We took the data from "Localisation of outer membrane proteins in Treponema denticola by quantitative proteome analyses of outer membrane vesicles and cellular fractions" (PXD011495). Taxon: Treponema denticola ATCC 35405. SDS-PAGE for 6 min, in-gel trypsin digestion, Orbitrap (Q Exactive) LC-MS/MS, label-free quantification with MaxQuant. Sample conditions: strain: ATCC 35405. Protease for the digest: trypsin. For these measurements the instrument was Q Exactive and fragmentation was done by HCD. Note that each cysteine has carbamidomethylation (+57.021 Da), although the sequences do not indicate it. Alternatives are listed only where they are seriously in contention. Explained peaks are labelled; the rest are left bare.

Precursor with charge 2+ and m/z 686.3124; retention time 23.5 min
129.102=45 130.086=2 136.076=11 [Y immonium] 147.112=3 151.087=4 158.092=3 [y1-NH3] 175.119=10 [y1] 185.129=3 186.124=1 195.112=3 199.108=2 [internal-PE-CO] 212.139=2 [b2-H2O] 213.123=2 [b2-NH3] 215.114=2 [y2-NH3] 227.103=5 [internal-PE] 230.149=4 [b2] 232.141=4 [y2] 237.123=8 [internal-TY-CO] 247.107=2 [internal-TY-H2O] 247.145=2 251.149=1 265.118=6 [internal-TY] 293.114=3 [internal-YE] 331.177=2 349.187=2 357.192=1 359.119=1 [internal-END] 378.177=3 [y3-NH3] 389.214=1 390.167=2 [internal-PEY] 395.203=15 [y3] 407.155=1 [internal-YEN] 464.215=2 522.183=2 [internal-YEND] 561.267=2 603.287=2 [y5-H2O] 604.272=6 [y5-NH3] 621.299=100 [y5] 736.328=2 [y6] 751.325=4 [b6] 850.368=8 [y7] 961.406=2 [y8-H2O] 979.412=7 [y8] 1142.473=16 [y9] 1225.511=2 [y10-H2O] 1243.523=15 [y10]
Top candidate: KTYENDPEYGR, 99%
Modifications: none
Monoisotopic mass: 1370.6103 Da
Intensity explained: 77%
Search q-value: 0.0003
Protein match: Carboxylesterase, putative (TDE_0187, Q73RA4)
Residues: 152-162
Taxon: Treponema denticola
Precursor neutral mass: 1370.610 Da
Residues the ladder does not order: P7-E8